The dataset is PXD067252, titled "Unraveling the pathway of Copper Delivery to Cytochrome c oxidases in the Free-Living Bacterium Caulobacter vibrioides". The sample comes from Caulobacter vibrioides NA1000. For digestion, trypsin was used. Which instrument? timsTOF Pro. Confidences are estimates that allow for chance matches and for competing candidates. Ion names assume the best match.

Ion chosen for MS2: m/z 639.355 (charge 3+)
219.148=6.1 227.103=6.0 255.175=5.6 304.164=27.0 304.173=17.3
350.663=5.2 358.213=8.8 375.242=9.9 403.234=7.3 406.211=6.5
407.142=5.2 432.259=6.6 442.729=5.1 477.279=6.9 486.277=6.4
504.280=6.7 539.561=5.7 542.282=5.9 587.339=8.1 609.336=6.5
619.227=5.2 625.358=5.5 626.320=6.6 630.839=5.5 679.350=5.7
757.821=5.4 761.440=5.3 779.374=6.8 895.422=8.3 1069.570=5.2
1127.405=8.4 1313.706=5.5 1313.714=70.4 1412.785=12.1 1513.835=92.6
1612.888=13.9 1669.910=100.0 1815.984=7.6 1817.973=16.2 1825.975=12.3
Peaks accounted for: {"1313.714": "y12", "1412.785": "y13 +V", "1513.835": "y14 +T", "1612.888": "y15 +V", "1669.910": "y16 +G", "304.164": "b3 +VFG", "403.234": "b4 +V", "504.280": "b5 +T", "486.277": "b5-18", "219.148": "a2"}
Proposed peptide: VFGVTVPASELATRLEAR 0.90
Modified residues: none | Molecular formula: C85H142N24O26 | Monoisotopic mass: 1915.0527 Da | Explained intensity: 61% | Bond coverage: 5 of 17 | Protein match: Trigger factor (tig, B8GX17) | Species: Caulobacter vibrioides | Neutral mass: 1915.043 Da | Residues whose order the peaks leave open: V1-F2, P7-R18